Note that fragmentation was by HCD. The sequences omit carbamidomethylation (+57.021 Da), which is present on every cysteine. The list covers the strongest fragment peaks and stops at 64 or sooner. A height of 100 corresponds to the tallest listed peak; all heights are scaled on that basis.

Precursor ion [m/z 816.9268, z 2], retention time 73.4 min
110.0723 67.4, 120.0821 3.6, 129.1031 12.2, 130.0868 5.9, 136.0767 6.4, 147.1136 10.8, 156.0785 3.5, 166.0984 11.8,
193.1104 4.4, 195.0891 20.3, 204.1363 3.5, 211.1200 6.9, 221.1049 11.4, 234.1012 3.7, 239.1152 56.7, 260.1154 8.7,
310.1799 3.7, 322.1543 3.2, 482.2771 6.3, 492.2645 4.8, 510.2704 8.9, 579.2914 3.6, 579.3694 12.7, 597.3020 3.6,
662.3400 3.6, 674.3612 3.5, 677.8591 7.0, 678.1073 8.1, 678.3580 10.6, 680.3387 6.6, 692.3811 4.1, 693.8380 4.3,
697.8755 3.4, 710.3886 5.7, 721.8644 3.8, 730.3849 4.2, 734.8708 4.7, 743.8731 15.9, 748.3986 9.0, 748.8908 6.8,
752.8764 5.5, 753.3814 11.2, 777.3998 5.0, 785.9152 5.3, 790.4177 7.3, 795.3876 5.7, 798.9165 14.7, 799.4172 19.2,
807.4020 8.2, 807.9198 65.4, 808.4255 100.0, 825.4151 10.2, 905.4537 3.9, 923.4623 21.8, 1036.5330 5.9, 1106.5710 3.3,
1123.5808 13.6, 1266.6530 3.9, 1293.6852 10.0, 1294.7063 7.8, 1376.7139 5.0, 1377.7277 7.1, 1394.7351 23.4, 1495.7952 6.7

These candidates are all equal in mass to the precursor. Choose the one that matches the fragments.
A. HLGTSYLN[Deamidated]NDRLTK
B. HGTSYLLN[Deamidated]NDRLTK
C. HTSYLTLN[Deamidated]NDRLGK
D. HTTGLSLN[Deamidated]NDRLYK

Candidate D. Matched fragment ions of the b and y series: 4 for A, 5 for B, 8 for C and 17 for D.

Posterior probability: 99%
Identified fragments: 808.4255 (precursor-H2O²⁺ M+1); 110.0723 (immonium H); 807.9198 (precursor-H2O²⁺); 239.1152 (b2); 1394.7351 (y12); 923.4623 (y7); 743.8731 (b13²⁺); 1123.5808 (y9); 579.3694 (y4); 129.1031 (y1-H2O); 221.1049 (b2-H2O); 147.1136 (y1); 825.4151 (b8); 1293.6852 (y11); 748.3986 (y13²⁺); 510.2704 (b5); 807.4020 (b8-H2O); 790.4177 (y6-H2O); 1377.7277 (y12-H2O M+1); 211.1200 (a2); 1495.7952 (y13); 136.0767 (immonium Y); 482.2771 (a5); 130.0868 (y1-NH3); 710.3886 (b7); 1376.7139 (y12-H2O); 492.2645 (b5-H2O); 734.8708 (b13-H2O²⁺); 692.3811 (b7-H2O); 905.4537 (y7-H2O); 310.1799 (y2); 579.2914 (b6-H2O); 597.3020 (b6); 662.3400 (b12²⁺); 697.8755 (y12²⁺); 322.1543 (b3-H2O)